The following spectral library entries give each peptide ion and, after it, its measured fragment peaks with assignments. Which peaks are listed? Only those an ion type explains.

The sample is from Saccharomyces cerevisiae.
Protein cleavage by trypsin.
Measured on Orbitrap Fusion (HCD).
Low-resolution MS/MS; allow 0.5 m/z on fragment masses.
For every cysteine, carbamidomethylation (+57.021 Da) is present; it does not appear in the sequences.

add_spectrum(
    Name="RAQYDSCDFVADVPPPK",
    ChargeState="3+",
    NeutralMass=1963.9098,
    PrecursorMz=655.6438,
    peak_list=[(120.0, 68, "Imm-F"), (136.1, 43, "Imm-Y"), (200.1, 23, "a(2)"), (210.1, 17, "b(2)-18"), (228.1, 40, "b(2)"), (244.1, 15, "y(2)"), (341.2, 46, "y(3)"), (438.2, 100, "y(4)"), (439.3, 23, "y(4)+i"), (441.1, 42, "b(7)^2"), (537.4, 20, "y(5)"), (572.2, 13, "b(9)^2"), (634.2, 23, "b(5)"), (652.3, 15, "y(6)"), (721.4, 15, "b(6)"), (723.3, 75, "y(7)"), (724.4, 22, "y(7)+i"), (822.4, 27, "y(8)"), (996.3, 81, "b(8)"), (997.4, 30, "b(8)+i"), (1143.4, 22, "b(9)"), (1144.4, 15, "b(9)+i")]
)
Est. probability: 99%